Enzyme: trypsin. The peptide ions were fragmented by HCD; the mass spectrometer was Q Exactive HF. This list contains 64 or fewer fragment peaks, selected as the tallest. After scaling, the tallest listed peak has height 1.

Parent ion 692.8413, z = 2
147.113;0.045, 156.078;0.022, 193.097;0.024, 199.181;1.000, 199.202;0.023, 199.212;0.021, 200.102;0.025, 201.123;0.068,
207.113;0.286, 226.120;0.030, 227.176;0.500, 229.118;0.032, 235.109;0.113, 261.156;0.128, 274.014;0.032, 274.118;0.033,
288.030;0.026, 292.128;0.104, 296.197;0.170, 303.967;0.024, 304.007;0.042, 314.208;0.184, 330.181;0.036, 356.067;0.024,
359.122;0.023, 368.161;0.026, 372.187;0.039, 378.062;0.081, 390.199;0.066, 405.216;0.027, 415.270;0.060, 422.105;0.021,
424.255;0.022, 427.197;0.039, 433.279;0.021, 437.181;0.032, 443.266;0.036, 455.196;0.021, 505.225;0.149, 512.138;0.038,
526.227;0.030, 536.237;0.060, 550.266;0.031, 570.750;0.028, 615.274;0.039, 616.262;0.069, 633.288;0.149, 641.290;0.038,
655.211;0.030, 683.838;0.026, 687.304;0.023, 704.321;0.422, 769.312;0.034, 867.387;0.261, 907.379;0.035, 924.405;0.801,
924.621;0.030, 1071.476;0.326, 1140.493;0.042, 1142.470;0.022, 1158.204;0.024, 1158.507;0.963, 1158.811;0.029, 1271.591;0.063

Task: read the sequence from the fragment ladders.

Precursor m/z 692.8413, charge 2+, neutral mass 1383.668 Da.

y series, C-terminal residue first, counted from water plus a proton (19.018):
y1 147.113: +128.095 = K
y2 261.156: +114.043 = N
y3 390.199: +129.043 = E
y4 505.225: +115.026 = D
y5 633.288: +128.063 = Q
y6 704.321: +71.033 = A
y7 867.387: +163.066 = Y
y8 924.405: +57.018 = G
y9 1071.476: +147.071 = F
y10 1158.507: +87.031 = S
y11 1271.591: +113.084 = L/I
Spacing between the final y ion and MH+: 113.08 = L/I

For the b series, read from the N-terminus and start from a proton (1.007):
b2 227.176: +226.169 = a mass that would fit L/I + L/I
b3 314.208: +87.032 = S

Result: LLSFGYAQDENK, 1383.667 Da (calculated). Note that the steps do not separate L from I.

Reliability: 99%
What each peak is:
* 199.181 = a2
* 1158.507 = y10
* 924.405 = y8
* 227.176 = b2
* 704.321 = y6
* 1071.476 = y9
* 207.113 = int. SF-CO
* 867.387 = y7
* 314.208 = b3
* 296.197 = b3-H2O
* 505.225 = y4
* 633.288 = y5
* 261.156 = y2
* 235.109 = int. SF
* 292.128 = int. SFG
* 616.262 = y5-NH3
* 201.123 = int. LS
* 390.199 = y3
* 1271.591 = y11
* 536.237 = y9^2
* 147.113 = y1
* 1140.493 = y10-H2O
* 615.274 = y5-H2O
* 372.187 = y3-H2O
* 443.266 = b4-H2O
* 907.379 = y8-NH3
* 274.118 = int. SFG-H2O
* 570.750 = y10-H2O^2
* 405.216 = int. LSFG
* 368.161 = int. FGY
* 683.838 = precursor-H2O^2
* 200.102 = int. AQ
* 359.122 = int. DEN
* 455.196 = int. SFGY